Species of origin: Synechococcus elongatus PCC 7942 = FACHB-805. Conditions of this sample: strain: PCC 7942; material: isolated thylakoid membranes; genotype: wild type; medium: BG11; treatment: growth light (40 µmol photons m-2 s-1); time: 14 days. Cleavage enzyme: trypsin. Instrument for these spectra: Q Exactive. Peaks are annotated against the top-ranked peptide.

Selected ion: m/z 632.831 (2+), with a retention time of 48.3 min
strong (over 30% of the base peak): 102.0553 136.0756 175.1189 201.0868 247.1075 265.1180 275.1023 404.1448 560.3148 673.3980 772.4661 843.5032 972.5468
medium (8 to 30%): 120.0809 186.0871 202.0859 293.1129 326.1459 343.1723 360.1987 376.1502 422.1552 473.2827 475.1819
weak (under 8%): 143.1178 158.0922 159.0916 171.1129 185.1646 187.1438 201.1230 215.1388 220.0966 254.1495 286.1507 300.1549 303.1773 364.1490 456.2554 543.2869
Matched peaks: {"y1 +R": 175.1189, "y2 +Q": 303.1773, "y3 +G": 360.1987, "y4 +L": 473.2827, "y5 +S": 560.3148, "y6 +L": 673.3980, "y7 +V": 772.4661, "y8 +A": 843.5032, "y9 +E": 972.5468, "b2 +EY": 293.1129, "b3 +E": 422.1552, "y1-NH3": 158.0922, "y2-NH3": 286.1507, "y3-NH3": 343.1723, "y4-NH3": 456.2554, "y5-NH3": 543.2869, "b2-H2O": 275.1023, "b3-H2O": 404.1448, "b4-H2O": 475.1819, "a1": 102.0553, "a2": 265.1180, "internal-AV-CO": 143.1178, "internal-AV": 171.1129, "internal-GQ": 186.0871, "internal-EA": 201.0868, "internal-LS": 201.1230, "internal-EAV": 300.1549, "internal-YEA": 364.1490, "immonium Y": 136.0756}
Putative peptide: EYEAVLSLGQR - 99%
Mods: none
Elemental formula: C55H89N15O19
Calculated monoisotopic mass: 1263.6459 Da
Intensity explained: 85%
Bonds covered: 9 of 10
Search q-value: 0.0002
Observed mass: 1263.647 Da